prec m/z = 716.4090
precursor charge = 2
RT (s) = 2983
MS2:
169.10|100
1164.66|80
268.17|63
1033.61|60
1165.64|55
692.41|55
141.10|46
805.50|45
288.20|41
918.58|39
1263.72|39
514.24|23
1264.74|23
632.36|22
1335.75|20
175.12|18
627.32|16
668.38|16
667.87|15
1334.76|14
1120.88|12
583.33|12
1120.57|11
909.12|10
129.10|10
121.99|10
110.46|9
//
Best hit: PAVMDLIFKEIR, 0.99
Monoisotopic mass: 1430.7956 Da
Precursor error: +5.5 ppm
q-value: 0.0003
Protein match: Insulinase family protein (GFC01_09250, A0A6N7IQX1)
Residues: 309-320
Peptide ends: one end was not made by the enzyme
Peaks accounted for: 141.10 = a2, 169.10 = b2, 175.12 = y1, 268.17 = b3, 288.20 = y2, 514.24 = b5, 627.32 = b6, 632.36 = y10 2+, 692.41 = y5, 805.50 = y6, 918.58 = y7, 1033.61 = y8, 1164.66 = y9, 1263.72 = y10, 1334.76 = y11, 1335.75 = y11 M+1

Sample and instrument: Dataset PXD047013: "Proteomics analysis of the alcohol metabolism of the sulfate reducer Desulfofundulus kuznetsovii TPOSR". The material is from Desulfofundulus sp. TPOSR. Experimental condition: strain: TPOSR (DSM 110707); genome: GCF_011393055.1; material: cells; treatment: lactate (20 mM) as electron donor; time: mid-exponential phase. Protease: trypsin. Precursors were fragmented using HCD; instrument: Orbitrap Exploris 480.